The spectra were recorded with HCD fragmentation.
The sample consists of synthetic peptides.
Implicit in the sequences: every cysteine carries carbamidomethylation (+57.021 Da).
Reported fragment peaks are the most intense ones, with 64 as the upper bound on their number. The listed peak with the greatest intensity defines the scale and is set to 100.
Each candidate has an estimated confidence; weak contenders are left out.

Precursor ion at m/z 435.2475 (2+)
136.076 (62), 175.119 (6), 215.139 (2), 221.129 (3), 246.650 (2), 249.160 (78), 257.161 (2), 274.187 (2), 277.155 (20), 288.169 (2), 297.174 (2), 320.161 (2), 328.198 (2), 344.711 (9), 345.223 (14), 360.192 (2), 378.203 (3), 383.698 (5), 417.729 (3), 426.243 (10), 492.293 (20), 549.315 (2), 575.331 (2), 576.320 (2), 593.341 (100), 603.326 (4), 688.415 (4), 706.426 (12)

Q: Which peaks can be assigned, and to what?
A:
mz,ion
593.341,y5
249.160,a2
136.076,imm Y
492.293,y4
277.155,b2
345.223,y3
706.426,y6
426.243,precursor-H2O(2+)
344.711,y6-H2O(2+)
175.119,y1
688.415,y6-H2O
378.203,b3
288.169,y5-H2O(2+)
274.187,y2
320.161,internal TFA
328.198,y3-NH3
246.650,y4(2+)
575.331,y5-H2O
257.161,y2-NH3
297.174,y5(2+)
576.320,y5-NH3
360.192,b3-H2O
215.139,internal LT

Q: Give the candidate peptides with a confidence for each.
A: YLTFAVR [0.99]

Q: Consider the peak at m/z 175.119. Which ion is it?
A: m/z: 175.119 | Ion: y1 | Description: the last residue (R), charge 1+

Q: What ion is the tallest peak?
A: The annotation at m/z 593.341 is y5, which stands for the last 5 residues (TFAVR), charge 1+.

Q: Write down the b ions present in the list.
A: b2 and b3.